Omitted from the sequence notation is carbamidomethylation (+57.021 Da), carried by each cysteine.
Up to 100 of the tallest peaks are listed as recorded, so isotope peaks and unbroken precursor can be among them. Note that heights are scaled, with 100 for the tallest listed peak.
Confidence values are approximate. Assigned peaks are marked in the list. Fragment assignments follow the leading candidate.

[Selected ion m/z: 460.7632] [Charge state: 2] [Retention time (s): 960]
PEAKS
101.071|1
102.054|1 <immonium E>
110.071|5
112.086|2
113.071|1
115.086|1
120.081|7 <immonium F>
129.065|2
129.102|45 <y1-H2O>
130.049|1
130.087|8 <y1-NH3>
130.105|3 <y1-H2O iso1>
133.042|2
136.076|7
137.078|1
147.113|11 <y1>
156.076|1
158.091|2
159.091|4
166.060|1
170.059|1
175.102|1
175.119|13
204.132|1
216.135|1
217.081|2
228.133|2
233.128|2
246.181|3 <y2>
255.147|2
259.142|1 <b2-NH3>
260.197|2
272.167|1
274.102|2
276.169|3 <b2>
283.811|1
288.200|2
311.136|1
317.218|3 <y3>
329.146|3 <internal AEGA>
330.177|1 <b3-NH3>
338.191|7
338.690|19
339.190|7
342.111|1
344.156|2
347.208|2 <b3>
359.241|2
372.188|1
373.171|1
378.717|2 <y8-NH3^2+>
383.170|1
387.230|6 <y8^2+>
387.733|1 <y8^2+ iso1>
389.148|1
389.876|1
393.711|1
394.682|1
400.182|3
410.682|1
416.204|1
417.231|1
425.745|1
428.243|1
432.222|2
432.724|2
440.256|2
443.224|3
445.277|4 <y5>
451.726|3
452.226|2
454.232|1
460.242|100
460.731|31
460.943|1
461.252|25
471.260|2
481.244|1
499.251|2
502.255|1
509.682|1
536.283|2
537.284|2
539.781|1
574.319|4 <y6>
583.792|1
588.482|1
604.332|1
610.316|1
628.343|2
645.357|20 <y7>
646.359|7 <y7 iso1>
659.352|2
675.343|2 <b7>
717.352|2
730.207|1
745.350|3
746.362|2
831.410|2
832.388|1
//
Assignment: FKAEGAAVK
Conf.: high
Could also be: n/a
Modified residues: none
Molecular formula: C42H69N11O12
Precursor error: -0.9 ppm
Matched intensity: 30%
Order not shown by the fragments: G5-A6

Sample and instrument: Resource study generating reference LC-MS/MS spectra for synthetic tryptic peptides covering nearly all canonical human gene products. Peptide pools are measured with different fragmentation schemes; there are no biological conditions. Fragmentation method: HCD. No biological sample was used; the peptides were synthesised.